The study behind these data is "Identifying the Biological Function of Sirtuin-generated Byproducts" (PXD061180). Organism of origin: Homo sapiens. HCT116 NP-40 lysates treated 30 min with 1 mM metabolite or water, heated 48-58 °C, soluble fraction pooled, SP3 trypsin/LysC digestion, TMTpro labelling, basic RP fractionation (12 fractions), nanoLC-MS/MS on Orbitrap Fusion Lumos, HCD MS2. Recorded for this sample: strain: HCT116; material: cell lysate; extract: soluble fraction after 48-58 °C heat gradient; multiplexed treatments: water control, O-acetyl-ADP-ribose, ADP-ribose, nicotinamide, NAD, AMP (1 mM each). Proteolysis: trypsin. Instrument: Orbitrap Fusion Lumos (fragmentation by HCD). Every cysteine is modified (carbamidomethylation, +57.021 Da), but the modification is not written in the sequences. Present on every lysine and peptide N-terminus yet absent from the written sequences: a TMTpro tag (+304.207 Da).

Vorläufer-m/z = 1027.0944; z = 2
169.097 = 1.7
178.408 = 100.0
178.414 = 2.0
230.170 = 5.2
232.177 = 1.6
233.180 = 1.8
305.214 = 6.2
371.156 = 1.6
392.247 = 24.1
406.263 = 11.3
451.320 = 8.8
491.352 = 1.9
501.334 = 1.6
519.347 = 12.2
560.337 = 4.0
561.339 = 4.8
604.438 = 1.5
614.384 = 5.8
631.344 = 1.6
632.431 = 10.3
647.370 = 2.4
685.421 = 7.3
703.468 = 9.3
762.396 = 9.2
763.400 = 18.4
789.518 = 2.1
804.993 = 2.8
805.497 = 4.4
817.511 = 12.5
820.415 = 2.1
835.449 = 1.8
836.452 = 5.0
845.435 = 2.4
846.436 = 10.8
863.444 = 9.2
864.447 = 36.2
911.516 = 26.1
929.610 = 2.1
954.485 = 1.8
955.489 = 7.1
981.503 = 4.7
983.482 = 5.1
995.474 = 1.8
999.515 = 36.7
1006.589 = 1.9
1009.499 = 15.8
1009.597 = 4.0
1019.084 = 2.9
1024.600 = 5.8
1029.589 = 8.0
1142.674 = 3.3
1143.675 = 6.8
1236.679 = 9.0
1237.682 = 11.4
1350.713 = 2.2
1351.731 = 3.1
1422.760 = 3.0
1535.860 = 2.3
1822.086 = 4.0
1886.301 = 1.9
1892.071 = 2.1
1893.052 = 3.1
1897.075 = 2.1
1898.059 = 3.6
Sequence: TIIANPDIPEAYK
Assignment confidence: 99%
Modified residues: only the fixed ones
Precursor mass error: -0.5 ppm
Explained intensity: 30%
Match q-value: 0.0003
Protein: Replication protein A 70 kDa DNA-binding subunit (RPA1, P27694)
Location: 398-410
Organism: Homo sapiens
Specificity: one end was not made by the enzyme
Residues the ladder does not order: P6-D7, P9-E10
Annotated peaks:
* 451.320 = y1
* 614.384 = y2
* 685.421 = y3
* 911.516 = y5
* 1024.600 = y6
* 1236.679 = y8
* 1350.713 = y9
* 406.263 = b1
* 519.347 = b2
* 632.431 = b3
* 703.468 = b4
* 817.511 = b5
* 1029.589 = b7
* 1142.674 = b8
* 1006.589 = y6-H2O
* 501.334 = b2-H2O
* 491.352 = a2
* 604.438 = a3
* 789.518 = a5
* 305.214 = whole tag
* 1237.682 = y8 iso1